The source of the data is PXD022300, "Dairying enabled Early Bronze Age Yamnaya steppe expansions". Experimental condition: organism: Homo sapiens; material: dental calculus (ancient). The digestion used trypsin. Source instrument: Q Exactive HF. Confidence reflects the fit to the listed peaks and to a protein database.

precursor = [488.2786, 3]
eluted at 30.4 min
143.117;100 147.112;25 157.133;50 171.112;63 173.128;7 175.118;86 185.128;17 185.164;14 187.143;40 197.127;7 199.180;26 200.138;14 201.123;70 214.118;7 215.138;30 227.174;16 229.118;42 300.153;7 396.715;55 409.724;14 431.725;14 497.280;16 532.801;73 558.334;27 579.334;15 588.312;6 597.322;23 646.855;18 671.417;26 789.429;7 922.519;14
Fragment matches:
175.118 y1 +R
558.334 y5
671.417 y6 +L
922.519 y9 +GGH
497.280 y10^2 +A
532.801 y11^2 +A
597.322 y12^2 +E
646.855 y13^2 +V
171.112 b2 +AV
588.312 y12-H2O^2
143.117 a2
201.123 int VE-CO
229.118 int VE
300.153 int VEA
Top candidate: AVVEAAGGHLGQVVR
How sure: confident, 99%
Modifications: none | Elemental formula: C63H107N21O19 | Error: +6.0 ppm | Precursor neutral mass: 1461.814 Da | Order taken from the database: A1-V2, G7-H9, G11-V14